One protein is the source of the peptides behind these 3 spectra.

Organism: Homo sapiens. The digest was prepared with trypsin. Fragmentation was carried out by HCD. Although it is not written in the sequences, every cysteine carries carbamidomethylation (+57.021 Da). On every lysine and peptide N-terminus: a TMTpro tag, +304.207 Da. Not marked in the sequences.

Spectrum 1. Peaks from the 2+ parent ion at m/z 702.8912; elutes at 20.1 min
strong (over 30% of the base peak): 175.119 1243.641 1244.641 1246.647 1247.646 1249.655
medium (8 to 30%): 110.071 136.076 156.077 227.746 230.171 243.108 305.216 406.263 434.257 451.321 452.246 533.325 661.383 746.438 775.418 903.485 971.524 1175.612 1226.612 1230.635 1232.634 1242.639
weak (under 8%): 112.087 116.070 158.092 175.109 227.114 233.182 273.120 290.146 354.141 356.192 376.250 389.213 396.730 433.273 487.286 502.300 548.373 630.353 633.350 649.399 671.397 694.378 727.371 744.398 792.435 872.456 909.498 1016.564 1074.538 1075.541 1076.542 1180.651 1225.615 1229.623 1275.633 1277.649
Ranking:
  EVQNQLVDR [near certain]
Ion assignments:
* 112.087 = R-17 immonium
* 158.092 = y1-17
* 175.119 = y1
* 273.120 = y2-17
* 290.146 = y2
* 305.216 = tag ion
* 356.192 = internal-NQL
* 389.213 = y3
* 406.263 = a1
* 434.257 = b1
* 502.300 = y4
* 533.325 = b2
* 630.353 = y5
* 661.383 = b3
* 694.378 = parent-17^2
* 727.371 = y6-17
* 744.398 = y6
* 775.418 = b4
* 872.456 = y7
* 903.485 = b5
* 971.524 = y8
* 1016.564 = b6

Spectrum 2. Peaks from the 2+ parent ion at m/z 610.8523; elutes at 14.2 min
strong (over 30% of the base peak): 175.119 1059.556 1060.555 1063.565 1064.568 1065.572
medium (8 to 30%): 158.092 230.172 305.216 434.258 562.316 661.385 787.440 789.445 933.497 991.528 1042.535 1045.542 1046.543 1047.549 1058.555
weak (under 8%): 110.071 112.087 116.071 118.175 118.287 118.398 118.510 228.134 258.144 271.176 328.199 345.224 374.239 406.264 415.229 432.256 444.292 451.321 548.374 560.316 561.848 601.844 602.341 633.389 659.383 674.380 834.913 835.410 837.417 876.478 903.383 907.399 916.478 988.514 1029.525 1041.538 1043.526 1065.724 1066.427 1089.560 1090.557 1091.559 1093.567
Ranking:
  EQVQSGLR [near certain]
Ion assignments:
* 112.087 = R-17 immonium
* 158.092 = y1-17
* 175.119 = y1
* 258.144 = internal-SGL
* 271.176 = y2-17
* 305.216 = tag ion
* 328.199 = y3-17
* 345.224 = y3
* 406.264 = a1
* 415.229 = y4-17
* 432.256 = y4
* 434.258 = b1
* 560.316 = y5
* 562.316 = b2
* 601.844 = parent-18^2
* 602.341 = parent-17^2
* 633.389 = a3
* 659.383 = y6
* 661.385 = b3
* 787.440 = y7
* 789.445 = b4
* 876.478 = b5
* 916.478 = b6-17
* 933.497 = b6

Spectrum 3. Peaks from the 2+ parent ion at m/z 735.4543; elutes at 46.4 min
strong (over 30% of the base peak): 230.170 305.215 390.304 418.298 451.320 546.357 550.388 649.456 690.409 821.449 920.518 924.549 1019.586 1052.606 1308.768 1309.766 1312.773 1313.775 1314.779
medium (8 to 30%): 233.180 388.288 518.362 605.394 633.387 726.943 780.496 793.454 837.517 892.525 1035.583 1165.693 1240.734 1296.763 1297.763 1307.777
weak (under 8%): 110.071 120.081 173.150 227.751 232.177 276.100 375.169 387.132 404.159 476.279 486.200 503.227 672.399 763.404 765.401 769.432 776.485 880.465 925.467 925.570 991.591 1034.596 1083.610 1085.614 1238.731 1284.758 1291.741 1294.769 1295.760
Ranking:
  LQSGMVVK [near certain]
Ion assignments:
* 276.100 = internal-SGM
* 305.215 = tag ion
* 375.169 = internal-SGMV
* 390.304 = a1
* 404.159 = internal-QSGM
* 418.298 = b1
* 451.320 = y1
* 518.362 = a2
* 546.357 = b2
* 550.388 = y2
* 605.394 = a3
* 633.387 = b3
* 649.456 = y3
* 672.399 = b4-18
* 690.409 = b4
* 726.943 = parent-17^2
* 780.496 = y4
* 793.454 = a5
* 821.449 = b5
* 837.517 = y5
* 892.525 = a6
* 920.518 = b6
* 924.549 = y6
* 991.591 = a7
* 1019.586 = b7
* 1034.596 = y7-18
* 1035.583 = y7-17
* 1052.606 = y7

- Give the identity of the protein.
  Protein CIP2A (CIP2A, Q8TCG1).

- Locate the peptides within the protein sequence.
  EQVQSGLR (523-530), LQSGMVVK (604-611), EVQNQLVDR (789-797).

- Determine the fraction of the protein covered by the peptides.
  25 of its 905 residues (3%).